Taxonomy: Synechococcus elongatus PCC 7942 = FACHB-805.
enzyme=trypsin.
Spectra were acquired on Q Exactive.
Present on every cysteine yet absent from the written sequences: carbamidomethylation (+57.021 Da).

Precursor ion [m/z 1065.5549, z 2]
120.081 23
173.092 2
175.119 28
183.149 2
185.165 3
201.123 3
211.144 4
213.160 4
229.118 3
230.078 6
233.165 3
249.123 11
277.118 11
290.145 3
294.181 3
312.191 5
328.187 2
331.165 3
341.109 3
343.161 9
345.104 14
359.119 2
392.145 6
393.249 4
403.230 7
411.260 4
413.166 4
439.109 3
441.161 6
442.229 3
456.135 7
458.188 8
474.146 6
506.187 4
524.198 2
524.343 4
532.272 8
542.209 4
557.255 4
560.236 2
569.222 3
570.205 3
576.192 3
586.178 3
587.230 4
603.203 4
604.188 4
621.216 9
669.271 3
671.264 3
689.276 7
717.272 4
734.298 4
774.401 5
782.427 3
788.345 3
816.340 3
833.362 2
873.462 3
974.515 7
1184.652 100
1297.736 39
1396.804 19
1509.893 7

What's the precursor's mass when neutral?
It is 2129.095 Da, since (m/z − 1.00728) × 2 gives that value.

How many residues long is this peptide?
Peptide length = 18 residues.

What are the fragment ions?
175.119  y(1)
290.145  y(2)
403.230  y(3)
532.272  y(4)
774.401  y(6)
873.462  y(7)
974.515  y(8)
1184.652  y(10)
1297.736  y(11)
1396.804  y(12)
1509.893  y(13)
277.118  b(2)
392.145  b(3)
506.187  b(4)
621.216  b(5)
734.298  b(6)
833.362  b(7)
603.203  b(5)-18
604.188  b(5)-17
717.272  b(6)-17
816.340  b(7)-17
249.123  a(2)
183.149  int IP-28
185.165  int LV-28
201.123  int TV
211.144  int IP
213.160  int LV
229.118  int DL
230.078  int DN
294.181  int PIT-18
312.191  int PIT
328.187  int DLV
341.109  int EDN-18
343.161  int NDL
345.104  int DND
359.119  int EDN
411.260  int PITV
442.229  int NDLV
458.188  int DNDL
474.146  int EDND
524.343  int PITVI
120.081  imm F

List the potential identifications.
1. FEDNDLVIPITVIEEIDR | very strong, 99%

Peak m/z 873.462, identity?
At m/z 873.462: y(7), corresponding to the last 7 residues (VIEEIDR), charge 1+.

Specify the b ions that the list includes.
b2, b3, b4, b5, b6 and b7.

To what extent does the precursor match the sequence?
The theoretical m/z is 1065.5519, which gives an error of +2.8 ppm.